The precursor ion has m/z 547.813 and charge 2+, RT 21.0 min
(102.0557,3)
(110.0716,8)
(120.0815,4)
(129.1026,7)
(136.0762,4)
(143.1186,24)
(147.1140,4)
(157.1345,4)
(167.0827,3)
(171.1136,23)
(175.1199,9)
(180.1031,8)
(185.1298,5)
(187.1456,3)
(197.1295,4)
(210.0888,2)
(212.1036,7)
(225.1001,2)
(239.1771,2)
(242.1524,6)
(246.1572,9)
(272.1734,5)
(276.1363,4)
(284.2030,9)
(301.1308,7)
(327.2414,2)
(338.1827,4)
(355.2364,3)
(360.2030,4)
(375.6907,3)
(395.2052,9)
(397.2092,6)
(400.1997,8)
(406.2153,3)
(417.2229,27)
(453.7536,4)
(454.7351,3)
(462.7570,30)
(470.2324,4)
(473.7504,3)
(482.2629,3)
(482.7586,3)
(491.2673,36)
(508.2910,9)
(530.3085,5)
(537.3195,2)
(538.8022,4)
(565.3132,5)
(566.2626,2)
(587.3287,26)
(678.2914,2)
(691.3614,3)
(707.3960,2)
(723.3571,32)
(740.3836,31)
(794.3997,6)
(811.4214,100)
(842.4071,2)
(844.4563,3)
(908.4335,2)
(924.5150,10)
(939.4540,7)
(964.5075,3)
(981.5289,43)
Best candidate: IGIAH(+15.99)GLGNAR, probability 0.90
Modifications: oxidation on H5
Chemical formula: C46H79N17O14
Intensity explained: 79%
Cleavages seen: 10 of 10
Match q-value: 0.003
Measured neutral mass: 1093.611 Da
Order not shown by the fragments: none
Peak annotations: {"175.1199": "y1", "246.1572": "y2", "360.2030": "y3", "417.2229": "y4", "530.3085": "y5", "587.3287": "y6", "740.3836": "y7", "811.4214": "y8", "406.2153": "y8++", "924.5150": "y9", "462.7570": "y9++", "981.5289": "y10", "491.2673": "y10++", "171.1136": "b2", "355.2364": "b4", "508.2910": "b5", "565.3132": "b6", "400.1997": "y4-NH3", "723.3571": "y7-NH3", "794.3997": "y8-NH3", "964.5075": "y10-NH3", "482.7586": "y10-NH3++", "143.1186": "a2", "327.2414": "a4", "537.3195": "a6", "538.8022": "precursor-H2O++", "157.1345": "internal IA-CO", "185.1298": "internal IA", "225.1001": "internal AH(+15.99)", "242.1524": "internal GIA", "338.1827": "internal IAH(+15.99)", "395.2052": "internal GIAH(+15.99)", "110.0716": "H immonium"}

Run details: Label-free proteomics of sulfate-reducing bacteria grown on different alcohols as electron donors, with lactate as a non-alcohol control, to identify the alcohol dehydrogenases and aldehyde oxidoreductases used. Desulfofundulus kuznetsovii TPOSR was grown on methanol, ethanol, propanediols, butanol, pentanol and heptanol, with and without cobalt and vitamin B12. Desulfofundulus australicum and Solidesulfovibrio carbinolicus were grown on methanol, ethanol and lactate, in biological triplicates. Sample details: material: cells; genotype: wild type; treatment: electron donor: methanol; dose: 20 mM; medium: sulfate basal medium with cobalt and vitamin B12; time: mid-exponential phase. Protease for the digest: trypsin. Instrument: Orbitrap Exploris 480 (fragmentation by HCD).